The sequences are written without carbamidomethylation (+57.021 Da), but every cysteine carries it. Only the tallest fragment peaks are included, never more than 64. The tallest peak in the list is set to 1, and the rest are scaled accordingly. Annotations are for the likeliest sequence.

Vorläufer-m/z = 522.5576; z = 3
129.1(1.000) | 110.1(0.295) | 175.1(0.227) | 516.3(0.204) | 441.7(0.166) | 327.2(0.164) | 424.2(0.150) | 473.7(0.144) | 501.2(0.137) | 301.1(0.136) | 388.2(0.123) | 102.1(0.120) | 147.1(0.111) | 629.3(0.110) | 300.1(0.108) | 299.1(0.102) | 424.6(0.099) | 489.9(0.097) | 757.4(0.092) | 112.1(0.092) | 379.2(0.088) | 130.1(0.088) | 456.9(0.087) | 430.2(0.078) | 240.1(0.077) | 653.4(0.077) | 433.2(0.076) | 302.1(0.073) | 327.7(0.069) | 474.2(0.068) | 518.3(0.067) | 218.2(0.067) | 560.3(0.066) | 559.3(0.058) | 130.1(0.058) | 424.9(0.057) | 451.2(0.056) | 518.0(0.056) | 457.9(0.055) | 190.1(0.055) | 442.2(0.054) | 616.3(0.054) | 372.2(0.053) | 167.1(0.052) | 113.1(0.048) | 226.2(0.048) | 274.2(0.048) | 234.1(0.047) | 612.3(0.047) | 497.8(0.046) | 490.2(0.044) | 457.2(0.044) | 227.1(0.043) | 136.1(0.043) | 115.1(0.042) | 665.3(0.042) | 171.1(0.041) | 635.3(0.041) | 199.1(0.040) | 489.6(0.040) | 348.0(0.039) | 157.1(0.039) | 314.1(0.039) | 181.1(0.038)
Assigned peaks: none made
Ranked matches: none found

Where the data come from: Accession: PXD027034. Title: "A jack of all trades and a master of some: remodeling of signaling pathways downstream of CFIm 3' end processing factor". The sample under study is from Homo sapiens. Sample details: material: cultured cells (cell line). Data acquired on Q Exactive HF. Fragment m/z values are accurate only to about 0.5.